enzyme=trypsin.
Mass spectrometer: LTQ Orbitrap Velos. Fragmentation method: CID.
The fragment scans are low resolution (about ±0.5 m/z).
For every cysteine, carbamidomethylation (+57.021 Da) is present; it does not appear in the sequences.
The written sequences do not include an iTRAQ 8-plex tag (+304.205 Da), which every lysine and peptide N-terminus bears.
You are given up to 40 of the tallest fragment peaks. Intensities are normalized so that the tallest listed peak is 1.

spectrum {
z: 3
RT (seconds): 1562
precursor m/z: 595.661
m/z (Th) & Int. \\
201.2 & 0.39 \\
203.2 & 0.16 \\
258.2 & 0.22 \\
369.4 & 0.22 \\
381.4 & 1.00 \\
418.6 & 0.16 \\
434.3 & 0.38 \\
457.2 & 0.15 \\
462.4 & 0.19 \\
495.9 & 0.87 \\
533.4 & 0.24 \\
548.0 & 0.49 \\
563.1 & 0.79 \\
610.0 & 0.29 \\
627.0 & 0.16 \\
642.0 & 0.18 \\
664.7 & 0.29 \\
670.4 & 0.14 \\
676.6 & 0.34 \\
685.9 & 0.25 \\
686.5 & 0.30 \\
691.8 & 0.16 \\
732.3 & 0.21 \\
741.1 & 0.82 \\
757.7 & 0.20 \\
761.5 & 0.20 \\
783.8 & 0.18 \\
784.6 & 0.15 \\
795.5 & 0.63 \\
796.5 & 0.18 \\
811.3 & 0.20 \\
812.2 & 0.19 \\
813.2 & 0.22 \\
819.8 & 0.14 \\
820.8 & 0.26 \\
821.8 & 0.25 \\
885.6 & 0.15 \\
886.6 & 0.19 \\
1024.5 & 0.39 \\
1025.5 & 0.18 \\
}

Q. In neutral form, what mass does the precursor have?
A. 1783.961 Da, calculated as (m/z − 1.00728) × 3.

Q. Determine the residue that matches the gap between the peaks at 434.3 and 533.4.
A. Gap of 99.1 observed, consistent with residue mass 99.1 for valine (V).

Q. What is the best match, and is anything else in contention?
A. EVFDNDGKPR
ID confidence: near certain
Other possibilities: none in contention

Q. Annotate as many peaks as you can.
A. y7+++ at 369.4 | y4++ at 381.4 | y8+++ at 418.6 | b1 at 434.3 | y6++ at 495.9 | b2 at 533.4 | y8++ at 627.0 | y9++ at 676.6 | y3-H2O at 686.5 | b8++ at 757.7 | y4 at 761.5 | b4 at 795.5 | b4 M+1 at 796.5 | b6 at 1024.5 | b6 M+1 at 1025.5

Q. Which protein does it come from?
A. Protein phosphatase 3 catalytic subunit alpha (Ppp3ca, P63329, Rattus norvegicus), residues 33 to 42.

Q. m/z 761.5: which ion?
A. Peak m/z 761.5 -> y4: the last 4 residues (GKPR), charge 1+.